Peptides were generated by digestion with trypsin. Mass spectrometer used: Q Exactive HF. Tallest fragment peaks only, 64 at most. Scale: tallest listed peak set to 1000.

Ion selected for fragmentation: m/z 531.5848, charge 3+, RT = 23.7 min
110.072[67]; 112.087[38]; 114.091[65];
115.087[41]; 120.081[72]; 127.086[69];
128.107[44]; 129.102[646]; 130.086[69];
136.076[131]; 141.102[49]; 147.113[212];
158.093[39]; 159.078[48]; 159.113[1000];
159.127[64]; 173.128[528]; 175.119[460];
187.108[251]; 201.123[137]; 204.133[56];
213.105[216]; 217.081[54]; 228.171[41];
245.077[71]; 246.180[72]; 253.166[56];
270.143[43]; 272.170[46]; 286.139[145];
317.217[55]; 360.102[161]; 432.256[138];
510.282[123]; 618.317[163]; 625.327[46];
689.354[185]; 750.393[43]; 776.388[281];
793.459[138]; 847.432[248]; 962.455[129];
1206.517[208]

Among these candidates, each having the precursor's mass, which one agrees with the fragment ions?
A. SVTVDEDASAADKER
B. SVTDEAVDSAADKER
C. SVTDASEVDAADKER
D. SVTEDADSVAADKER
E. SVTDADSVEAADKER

Result: A, SVTVDEDASAADKER. Matched b and y ion counts: 9 for A, 6 for B, 5 for C, 5 for D and 5 for E.

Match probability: 0.99
Fragment matches: 175.119 y1; 432.256 y3; 618.317 y5; 689.354 y6; 776.388 y7; 847.432 y8; 962.455 y9; 1206.517 y11; 187.108 b2; 158.093 y1-NH3; 270.143 b3-H2O; 159.113 a2; 159.078 AS internal; 173.128 VT-CO internal; 201.123 VT internal; 217.081 DE-CO internal; 245.077 DE internal; 360.102 DED internal; 112.087 immonium R-NH3